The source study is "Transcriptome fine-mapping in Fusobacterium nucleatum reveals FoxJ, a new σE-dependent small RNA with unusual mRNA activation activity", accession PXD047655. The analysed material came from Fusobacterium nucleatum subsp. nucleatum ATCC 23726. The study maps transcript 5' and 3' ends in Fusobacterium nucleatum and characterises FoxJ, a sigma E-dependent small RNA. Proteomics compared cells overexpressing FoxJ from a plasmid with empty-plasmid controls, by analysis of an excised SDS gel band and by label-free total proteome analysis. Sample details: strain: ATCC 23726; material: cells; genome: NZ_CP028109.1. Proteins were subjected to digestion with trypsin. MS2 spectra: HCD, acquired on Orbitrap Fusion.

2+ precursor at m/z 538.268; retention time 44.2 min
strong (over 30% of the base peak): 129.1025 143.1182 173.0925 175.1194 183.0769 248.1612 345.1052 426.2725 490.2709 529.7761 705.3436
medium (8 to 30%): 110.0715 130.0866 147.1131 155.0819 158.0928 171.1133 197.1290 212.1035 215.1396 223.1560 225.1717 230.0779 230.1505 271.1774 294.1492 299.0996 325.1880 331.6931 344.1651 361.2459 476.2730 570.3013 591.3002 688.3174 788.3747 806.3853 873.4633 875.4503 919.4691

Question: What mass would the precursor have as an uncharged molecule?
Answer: By the relation M = (m/z − 1.00728) × 2, M is 1074.521 Da.

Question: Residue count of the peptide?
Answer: Residue count: 10.

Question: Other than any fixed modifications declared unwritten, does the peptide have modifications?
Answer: None to report.

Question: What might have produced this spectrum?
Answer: EAGLNDDITK
Probability: 99%

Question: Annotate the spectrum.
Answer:
ion	m/z
y1	147.1131
y2	248.1612
y3	361.2459
y4	476.2730
y5	591.3002
y6	705.3436
y8	875.4503
y1-18	129.1025
y1-17	130.0866
y2-18	230.1505
y6-17	688.3174
b2-18	183.0769
a2	173.0925
NDD internal	345.1052

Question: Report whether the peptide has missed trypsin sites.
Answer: It has none.

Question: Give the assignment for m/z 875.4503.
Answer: Ion y8 is the peak at m/z 875.4503: the last 8 residues (GLNDDITK), charge 1+.